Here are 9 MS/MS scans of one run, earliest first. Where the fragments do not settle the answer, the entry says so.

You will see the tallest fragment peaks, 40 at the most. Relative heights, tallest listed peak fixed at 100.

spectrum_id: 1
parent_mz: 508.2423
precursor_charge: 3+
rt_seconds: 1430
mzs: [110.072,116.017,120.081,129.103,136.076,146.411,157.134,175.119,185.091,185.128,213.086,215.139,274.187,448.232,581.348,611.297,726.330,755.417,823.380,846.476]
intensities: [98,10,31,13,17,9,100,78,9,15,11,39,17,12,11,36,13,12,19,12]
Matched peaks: 175.119 (y1) | 274.187 (y2) | 726.330 (y12^2) | 185.128 (b2) | 157.134 (a2) | 136.076 (immonium Y)
Candidates:
1. ALGDEEAYDREVR - fair

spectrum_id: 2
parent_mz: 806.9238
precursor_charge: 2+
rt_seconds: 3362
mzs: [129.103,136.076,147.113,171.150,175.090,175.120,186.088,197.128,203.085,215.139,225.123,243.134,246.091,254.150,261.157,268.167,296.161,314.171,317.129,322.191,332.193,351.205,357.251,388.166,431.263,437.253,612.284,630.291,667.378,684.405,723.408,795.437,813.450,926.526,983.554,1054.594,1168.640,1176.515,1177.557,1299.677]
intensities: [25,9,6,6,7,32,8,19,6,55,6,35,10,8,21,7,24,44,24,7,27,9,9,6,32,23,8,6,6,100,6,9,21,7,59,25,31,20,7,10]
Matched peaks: -
Candidates: no confident match

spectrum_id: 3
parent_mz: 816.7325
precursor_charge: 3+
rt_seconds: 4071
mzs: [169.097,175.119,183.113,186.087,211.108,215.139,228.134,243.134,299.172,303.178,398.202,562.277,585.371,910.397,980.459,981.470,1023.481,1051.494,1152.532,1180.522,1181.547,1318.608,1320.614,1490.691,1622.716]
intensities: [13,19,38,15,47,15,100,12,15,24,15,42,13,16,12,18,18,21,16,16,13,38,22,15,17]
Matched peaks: -
Candidates: no peptide assigned

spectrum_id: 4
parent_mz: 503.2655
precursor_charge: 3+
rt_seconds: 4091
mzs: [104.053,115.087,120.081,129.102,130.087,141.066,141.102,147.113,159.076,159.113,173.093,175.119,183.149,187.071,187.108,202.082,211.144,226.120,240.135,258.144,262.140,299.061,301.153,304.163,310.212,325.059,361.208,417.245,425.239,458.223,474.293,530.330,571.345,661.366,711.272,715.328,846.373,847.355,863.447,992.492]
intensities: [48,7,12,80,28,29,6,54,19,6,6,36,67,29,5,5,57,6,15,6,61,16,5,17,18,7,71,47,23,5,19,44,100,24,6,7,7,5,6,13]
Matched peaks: -
Candidates: none found
Part of the spectrum fits: ADAEKEAMMLLER [z=3] - 175.119 (y1) | 187.071 (b2) | 304.163 (y2) | 417.245 (y3) | 530.330 (y4) | 661.366 (y5) | 715.328 (b7) | 863.447 (y7) | 992.492 (y8)

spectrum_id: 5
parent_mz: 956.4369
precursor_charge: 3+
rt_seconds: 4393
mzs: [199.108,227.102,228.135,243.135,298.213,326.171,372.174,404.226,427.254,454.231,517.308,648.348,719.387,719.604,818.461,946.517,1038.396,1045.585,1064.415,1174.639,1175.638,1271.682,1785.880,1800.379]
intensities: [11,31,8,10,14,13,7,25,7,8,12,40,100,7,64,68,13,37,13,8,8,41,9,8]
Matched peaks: -
Candidates: no peptide assigned

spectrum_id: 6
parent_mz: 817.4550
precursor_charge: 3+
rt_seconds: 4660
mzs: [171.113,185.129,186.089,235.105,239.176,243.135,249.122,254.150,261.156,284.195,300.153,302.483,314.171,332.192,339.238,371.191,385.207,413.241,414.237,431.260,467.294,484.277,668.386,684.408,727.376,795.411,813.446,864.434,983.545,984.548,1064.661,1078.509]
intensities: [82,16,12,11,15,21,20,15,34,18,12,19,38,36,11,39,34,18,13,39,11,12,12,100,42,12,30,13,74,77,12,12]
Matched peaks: -
Candidates: no confident match
Part of the spectrum fits: VAIEAPLKQIAM(+15.99)NAGLEPGVVANK [z=3] - 171.113 (b2) | 261.156 (y2) | 284.195 (b3) | 332.192 (y3) | 413.241 (b4) | 431.260 (y4) | 484.277 (b5) | 684.408 (y7) | 813.446 (y8) | 983.545 (y10)

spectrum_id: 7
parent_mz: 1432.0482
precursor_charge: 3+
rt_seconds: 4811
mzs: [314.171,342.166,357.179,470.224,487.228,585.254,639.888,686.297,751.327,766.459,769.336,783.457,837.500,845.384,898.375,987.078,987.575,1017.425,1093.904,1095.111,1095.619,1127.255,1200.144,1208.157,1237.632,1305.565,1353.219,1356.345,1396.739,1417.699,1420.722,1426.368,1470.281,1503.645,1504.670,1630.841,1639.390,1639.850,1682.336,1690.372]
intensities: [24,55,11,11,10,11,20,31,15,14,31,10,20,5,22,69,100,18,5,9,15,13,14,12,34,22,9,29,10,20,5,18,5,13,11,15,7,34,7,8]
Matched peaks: -
Candidates: unidentified

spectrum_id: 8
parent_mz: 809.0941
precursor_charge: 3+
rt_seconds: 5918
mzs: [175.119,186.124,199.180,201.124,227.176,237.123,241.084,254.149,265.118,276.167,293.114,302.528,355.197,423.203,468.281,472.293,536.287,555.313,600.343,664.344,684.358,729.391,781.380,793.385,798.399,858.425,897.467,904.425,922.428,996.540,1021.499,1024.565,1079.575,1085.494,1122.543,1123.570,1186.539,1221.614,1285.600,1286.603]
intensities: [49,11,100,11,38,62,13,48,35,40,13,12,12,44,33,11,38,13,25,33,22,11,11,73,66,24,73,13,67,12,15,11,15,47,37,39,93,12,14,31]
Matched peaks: -
Candidates: no confident match

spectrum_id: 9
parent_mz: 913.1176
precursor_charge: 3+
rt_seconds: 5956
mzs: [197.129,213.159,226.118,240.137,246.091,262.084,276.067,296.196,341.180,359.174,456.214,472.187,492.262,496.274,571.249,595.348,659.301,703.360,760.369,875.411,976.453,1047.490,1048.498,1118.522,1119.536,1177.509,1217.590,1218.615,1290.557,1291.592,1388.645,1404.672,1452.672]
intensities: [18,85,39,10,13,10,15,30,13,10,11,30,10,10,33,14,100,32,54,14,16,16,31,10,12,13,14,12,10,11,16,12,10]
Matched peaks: -
Candidates: no peptide assigned

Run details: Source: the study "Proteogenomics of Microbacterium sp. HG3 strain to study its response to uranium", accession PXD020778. This one is from Microbacterium sp. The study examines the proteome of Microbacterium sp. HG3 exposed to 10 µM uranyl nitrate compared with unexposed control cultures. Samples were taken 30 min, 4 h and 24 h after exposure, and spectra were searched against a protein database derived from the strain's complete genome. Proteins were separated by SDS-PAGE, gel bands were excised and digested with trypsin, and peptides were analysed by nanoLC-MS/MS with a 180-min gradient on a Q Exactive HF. Recorded for this sample: strain: HG3. For digestion, trypsin was used. Note that the instrument was Q Exactive HF.